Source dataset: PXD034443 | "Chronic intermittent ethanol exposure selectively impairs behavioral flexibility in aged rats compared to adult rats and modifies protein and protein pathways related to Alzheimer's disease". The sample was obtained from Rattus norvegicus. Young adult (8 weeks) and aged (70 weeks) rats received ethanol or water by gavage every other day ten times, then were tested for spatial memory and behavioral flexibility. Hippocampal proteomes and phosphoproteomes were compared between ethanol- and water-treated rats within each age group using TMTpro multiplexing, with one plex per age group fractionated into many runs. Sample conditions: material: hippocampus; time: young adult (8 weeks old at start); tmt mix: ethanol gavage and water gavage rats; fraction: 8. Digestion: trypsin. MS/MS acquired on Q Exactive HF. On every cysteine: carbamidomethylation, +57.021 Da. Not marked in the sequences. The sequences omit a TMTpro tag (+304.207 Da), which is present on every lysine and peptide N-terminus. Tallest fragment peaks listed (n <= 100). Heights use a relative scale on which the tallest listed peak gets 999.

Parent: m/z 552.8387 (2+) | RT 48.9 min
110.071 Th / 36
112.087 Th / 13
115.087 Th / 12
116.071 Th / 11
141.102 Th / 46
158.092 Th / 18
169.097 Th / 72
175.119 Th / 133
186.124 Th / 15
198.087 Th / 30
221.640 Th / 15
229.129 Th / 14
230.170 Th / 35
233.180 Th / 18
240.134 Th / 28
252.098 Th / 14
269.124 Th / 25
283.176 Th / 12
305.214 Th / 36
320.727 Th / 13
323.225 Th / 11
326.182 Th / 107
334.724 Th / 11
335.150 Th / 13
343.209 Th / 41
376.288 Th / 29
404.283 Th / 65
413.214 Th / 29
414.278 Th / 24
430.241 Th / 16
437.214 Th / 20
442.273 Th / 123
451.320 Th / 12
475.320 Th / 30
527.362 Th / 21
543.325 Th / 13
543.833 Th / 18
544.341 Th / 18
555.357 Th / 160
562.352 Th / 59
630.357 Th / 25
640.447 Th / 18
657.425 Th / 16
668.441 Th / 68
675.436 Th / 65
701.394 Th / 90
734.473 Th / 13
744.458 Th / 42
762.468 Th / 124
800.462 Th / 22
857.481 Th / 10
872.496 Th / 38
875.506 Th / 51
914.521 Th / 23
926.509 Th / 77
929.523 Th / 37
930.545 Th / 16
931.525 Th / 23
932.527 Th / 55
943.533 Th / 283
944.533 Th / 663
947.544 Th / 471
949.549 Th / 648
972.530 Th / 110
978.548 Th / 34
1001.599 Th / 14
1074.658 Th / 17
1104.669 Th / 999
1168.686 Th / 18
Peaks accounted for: 112.087 [imm R-NH3] | 158.092 [y1-NH3] | 175.119 [y1] | 229.129 [y2-NH3] | 305.214 [tag ion] | 326.182 [y3-NH3] | 343.209 [y3] | 376.288 [a1] | 404.283 [b1] | 413.214 [y4-NH3] | 430.241 [y4] | 475.320 [b2] | 543.325 [y5] | 543.833 [precursor-H2O²⁺] | 544.341 [b3-H2O] | 562.352 [b3] | 630.357 [y6] | 657.425 [b4-H2O] | 675.436 [b4] | 701.394 [y7] | 734.473 [a5] | 744.458 [b5-H2O] | 762.468 [b5] | 1104.669 [precursor]
Call: VASLSPAR
Estimated confidence: 0.99
PTMs: only the fixed ones
Elemental formula: C42[13C]7H86N12[15N]2O14
Calculated monoisotopic mass: 1103.6623 Da
Matched intensity: 37%
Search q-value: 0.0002
Protein match: Synaptopodin (Synpo, Q9Z327)
Location: 763-770
Protein's organism: Rattus norvegicus
Order not shown by the fragments: P6-A7